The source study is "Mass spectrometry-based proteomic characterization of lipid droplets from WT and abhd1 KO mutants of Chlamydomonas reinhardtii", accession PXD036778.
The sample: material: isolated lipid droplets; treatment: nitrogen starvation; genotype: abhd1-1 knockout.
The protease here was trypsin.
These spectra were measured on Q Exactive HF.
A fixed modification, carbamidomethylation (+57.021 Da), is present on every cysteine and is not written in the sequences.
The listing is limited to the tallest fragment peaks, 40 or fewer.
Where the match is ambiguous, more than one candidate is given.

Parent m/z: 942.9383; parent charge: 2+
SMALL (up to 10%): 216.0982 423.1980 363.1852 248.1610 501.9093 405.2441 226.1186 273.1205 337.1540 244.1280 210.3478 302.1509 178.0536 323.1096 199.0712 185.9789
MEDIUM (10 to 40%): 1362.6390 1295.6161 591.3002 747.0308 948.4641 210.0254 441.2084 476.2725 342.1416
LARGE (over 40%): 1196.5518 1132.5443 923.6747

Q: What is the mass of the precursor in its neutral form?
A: Using (m/z − 1.00728) × 2, the mass is 1883.862 Da.

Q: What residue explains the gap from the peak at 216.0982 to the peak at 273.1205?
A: The gap equals 57.0223 and corresponds to glycine (G), which has a residue mass of 57.0215.

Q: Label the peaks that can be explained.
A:
199.0712 → b2-NH3
216.0982 → b2
226.1186 → internal-GSV-H2O
244.1280 → internal-GSV
248.1610 → y2
273.1205 → b3
342.1416 → b4-H2O
363.1852 → y3
441.2084 → b5-H2O
476.2725 → y4
591.3002 → y5
948.4641 → y9
1132.5443 → y11-CH4SO
1196.5518 → y11
1295.6161 → y12

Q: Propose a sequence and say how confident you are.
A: SQGSVMVTM[+15.9949]SGNVDIDTK
Confidence in the match: 0.99

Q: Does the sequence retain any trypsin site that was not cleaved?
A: Missed cleavages: none.

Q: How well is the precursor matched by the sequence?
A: Calc. m/z 942.9375, error +0.8 ppm.